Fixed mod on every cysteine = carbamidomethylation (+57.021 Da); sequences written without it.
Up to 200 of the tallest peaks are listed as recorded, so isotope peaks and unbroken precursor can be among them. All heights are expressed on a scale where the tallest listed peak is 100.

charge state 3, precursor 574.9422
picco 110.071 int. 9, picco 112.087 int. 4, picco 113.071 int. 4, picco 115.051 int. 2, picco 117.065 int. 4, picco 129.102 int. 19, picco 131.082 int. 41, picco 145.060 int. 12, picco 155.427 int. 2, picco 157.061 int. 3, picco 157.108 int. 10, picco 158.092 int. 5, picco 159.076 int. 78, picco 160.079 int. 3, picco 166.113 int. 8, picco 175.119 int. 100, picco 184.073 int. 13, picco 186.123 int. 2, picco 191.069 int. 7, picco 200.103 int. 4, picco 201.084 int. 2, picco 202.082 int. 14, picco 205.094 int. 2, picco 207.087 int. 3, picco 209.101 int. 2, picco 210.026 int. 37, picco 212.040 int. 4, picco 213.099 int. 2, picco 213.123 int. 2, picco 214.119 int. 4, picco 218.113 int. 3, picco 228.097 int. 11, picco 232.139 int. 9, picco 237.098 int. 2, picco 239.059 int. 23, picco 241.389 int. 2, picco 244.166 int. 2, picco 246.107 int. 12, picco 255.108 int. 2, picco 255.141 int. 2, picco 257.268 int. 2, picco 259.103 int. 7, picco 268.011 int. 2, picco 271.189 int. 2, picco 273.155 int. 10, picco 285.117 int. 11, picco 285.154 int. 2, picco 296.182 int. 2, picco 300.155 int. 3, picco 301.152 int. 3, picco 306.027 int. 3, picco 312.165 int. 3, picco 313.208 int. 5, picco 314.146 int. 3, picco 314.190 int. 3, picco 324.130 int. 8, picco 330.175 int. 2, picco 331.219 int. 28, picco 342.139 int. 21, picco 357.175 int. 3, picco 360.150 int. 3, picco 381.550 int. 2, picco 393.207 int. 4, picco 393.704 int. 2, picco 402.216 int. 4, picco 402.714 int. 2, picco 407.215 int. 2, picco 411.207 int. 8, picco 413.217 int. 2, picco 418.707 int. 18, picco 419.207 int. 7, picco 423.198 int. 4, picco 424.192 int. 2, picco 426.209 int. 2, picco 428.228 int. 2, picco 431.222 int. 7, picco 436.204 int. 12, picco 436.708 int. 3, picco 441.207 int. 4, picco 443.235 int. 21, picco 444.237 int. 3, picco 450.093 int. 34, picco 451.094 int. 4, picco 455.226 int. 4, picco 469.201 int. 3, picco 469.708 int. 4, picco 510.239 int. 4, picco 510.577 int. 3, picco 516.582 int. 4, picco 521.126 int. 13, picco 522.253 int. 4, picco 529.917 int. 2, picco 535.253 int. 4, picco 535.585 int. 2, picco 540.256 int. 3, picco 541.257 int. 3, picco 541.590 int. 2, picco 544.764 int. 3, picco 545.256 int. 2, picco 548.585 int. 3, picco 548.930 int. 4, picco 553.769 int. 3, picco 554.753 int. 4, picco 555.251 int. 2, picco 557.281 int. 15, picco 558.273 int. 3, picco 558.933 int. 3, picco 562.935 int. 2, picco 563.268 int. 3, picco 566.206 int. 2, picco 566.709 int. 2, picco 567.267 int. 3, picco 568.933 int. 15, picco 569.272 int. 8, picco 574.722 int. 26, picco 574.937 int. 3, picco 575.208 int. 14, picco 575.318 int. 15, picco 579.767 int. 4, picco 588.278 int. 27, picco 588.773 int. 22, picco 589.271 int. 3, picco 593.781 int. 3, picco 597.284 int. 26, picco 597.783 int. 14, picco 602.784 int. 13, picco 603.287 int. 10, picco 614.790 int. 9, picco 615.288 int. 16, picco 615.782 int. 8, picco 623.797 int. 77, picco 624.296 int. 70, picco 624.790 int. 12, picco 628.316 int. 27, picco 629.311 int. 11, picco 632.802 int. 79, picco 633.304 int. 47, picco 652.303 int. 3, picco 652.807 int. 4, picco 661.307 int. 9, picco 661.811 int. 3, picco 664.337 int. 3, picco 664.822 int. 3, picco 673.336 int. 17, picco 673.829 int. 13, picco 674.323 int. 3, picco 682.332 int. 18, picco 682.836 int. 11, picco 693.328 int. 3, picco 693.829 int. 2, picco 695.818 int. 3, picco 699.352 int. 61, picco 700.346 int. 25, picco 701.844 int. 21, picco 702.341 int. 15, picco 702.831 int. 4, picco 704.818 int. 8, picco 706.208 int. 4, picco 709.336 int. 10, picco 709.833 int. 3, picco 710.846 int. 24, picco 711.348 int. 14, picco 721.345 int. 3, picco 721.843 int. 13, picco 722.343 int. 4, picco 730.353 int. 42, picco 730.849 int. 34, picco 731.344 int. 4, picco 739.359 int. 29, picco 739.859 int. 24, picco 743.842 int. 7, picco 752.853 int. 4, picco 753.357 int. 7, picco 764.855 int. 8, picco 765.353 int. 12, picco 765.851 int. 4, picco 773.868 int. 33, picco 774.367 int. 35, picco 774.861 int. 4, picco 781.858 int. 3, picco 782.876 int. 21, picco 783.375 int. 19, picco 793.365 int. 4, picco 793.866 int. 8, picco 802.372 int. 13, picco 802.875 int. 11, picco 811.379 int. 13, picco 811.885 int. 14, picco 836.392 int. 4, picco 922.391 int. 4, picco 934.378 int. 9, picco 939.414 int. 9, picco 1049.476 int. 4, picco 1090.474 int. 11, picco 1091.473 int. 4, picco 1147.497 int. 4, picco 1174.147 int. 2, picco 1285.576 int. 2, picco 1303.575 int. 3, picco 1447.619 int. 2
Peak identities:
m/z 112.09: immonium R-NH3
m/z 115.05: GG internal
m/z 117.07: GS-CO internal
m/z 131.08: a2+
m/z 145.06: GS internal
m/z 157.11: y1-H2O+
m/z 158.09: y1-NH3+
m/z 159.08: b2+
m/z 160.08: b2+ iso1
m/z 166.11: y2++
m/z 175.12: y1+
m/z 184.07: SN-H2O internal
m/z 202.08: SN internal
m/z 214.12: GGV internal
m/z 218.11: a3+
m/z 228.10: b3-H2O+
m/z 246.11: b3+
m/z 259.10: GSGG internal
m/z 285.12: b4-H2O+
m/z 285.15: GGVA internal
m/z 301.15: SGGV internal
m/z 313.21: y2-H2O+
m/z 314.19: y2-NH3+
m/z 331.22: y2+
m/z 342.14: b5-H2O+
m/z 360.15: b5+
m/z 393.21: y6-H2O++
m/z 393.70: y6-NH3++
m/z 402.22: y6++
m/z 402.71: y6++ iso1
m/z 441.21: b6-H2O+
m/z 522.25: y15+++
m/z 541.26: y16+++
m/z 541.59: y16+++ iso1
m/z 544.76: y9-H2O++
m/z 545.26: y9-NH3++
m/z 553.77: y9++
m/z 568.93: precursor-H2O+++
m/z 569.27: precursor-H2O+++ iso1
m/z 574.94: precursor+++
m/z 588.28: y10-H2O++
m/z 597.28: y10++
m/z 597.78: y10++ iso1
m/z 623.80: y11-H2O++
m/z 624.30: y11-H2O++ iso1
m/z 632.80: y11++
m/z 633.30: y11++ iso1
m/z 673.34: y12-H2O++
m/z 673.83: y12-NH3++
m/z 682.33: y12++
m/z 682.84: y12++ iso1
m/z 701.84: y13-H2O++
m/z 702.34: y13-H2O++ iso1
m/z 710.85: y13++
m/z 711.35: y13++ iso1
m/z 730.35: y14-H2O++
m/z 730.85: y14-H2O++ iso1
m/z 731.34: y14-H2O++ iso2
m/z 739.36: y14++
m/z 739.86: y14++ iso1
m/z 773.87: y15-H2O++
m/z 774.37: y15-NH3++
m/z 774.86: y15-NH3++ iso1
m/z 782.88: y15++
m/z 783.38: y15++ iso1
m/z 802.37: y16-H2O++
m/z 802.88: y16-H2O++ iso1
m/z 811.38: y16++
m/z 811.89: y16++ iso1
Peptide: TGSGGVASSSESNRDRR
Posterior probability: 99%
Explained intensity: 58% | Precursor neutral mass: 1721.805 Da | Residues the ladder does not order: S9-E11, S12-D15

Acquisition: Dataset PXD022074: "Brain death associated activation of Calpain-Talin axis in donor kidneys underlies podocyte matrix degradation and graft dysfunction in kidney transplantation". The sample was prepared from Homo sapiens. The sample: run type: fraction series; material: kidney cortex biopsy, pooled; fraction: gel slice 12. The sample was digested using trypsin. For these measurements the instrument was Q Exactive HF.